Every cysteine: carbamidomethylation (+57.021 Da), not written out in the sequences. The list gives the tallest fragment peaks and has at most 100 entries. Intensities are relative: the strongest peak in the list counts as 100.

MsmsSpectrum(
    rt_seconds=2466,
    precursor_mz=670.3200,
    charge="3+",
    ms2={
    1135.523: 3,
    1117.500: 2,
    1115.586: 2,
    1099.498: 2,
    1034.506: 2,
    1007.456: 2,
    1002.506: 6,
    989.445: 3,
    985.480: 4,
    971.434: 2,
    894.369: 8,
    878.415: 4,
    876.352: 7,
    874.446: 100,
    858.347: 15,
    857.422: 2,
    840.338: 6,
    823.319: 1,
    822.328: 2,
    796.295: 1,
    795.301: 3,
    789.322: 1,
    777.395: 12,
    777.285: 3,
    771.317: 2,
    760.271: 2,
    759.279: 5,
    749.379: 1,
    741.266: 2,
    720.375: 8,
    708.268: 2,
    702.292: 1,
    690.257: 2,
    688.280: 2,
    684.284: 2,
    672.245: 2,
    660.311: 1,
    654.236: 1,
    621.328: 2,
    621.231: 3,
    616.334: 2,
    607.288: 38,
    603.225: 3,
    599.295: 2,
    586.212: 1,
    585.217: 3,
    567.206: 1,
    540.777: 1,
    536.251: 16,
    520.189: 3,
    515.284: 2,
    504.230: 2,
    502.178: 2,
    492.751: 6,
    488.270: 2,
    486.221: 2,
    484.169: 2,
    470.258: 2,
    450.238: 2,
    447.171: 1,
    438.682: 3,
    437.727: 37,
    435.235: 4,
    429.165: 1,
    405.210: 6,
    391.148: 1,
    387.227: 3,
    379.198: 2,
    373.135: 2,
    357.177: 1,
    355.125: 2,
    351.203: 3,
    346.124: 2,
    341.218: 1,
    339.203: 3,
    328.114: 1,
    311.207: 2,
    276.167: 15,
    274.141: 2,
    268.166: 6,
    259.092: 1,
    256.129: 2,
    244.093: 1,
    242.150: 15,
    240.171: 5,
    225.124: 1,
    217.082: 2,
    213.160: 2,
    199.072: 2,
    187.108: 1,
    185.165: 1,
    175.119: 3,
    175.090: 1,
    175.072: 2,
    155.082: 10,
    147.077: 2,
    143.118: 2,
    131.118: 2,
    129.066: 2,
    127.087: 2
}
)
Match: SSSEETSSVLQPGIAMETR
Assignment confidence: firm, 99%
Close rivals: none
Mods: none; Formula: C81H137N23O34S; Monoisotopic mass: 2007.9419 Da; Mass error: -1.9 ppm; Share of listed intensity explained: 76%; Source protein: Cyclic nucleotide-gated channel alpha-3 (CNGA3, Q16281); Protein positions: 37-55; Taxon: Homo sapiens; Residues the ladder does not order: S3-E4
Explained peaks: y8+ = 874.446, y5+ = 607.288, y8++ = 437.727, y4+ = 536.251, internal LQ = 242.150, y2+ = 276.167, y7+ = 777.395, internal PG = 155.082, y6+ = 720.375, b9+ = 894.369, b9-H2O+ = 876.352, y9-H2O++ = 492.751, y3+ = 405.210, y9+ = 1002.506, internal PGI = 268.166, y9-NH3+ = 985.480, internal LQP = 339.203, b6-H2O+ = 603.225, b6+ = 621.231, b5+ = 520.189, b8-H2O+ = 777.285, b10-H2O+ = 989.445, b8+ = 795.301, b11+ = 1135.523, y1+ = 175.119, internal SSVL = 387.227, b10+ = 1007.456, b2+ = 175.072, b7-H2O+ = 690.257, internal SEE = 346.124, internal PG-CO = 127.087, a2+ = 147.077, y10+ = 1115.586, internal SE-H2O = 199.072, b5-H2O+ = 502.178, internal SSV-H2O = 256.129, internal SE = 217.082, b4-H2O+ = 373.135, b11-H2O+ = 1117.500, y8-NH3+ = 857.422, internal SSV = 274.141, internal VL = 213.160, b7+ = 708.268, b4+ = 391.148, b3-H2O+ = 244.093, internal EE = 259.092, internal VLQ = 341.218, internal SEET = 447.171, internal SEE-H2O = 328.114, internal SV = 187.108, internal VL-CO = 185.165

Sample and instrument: The sample analysed here came from Homo sapiens. Fragmentation = HCD.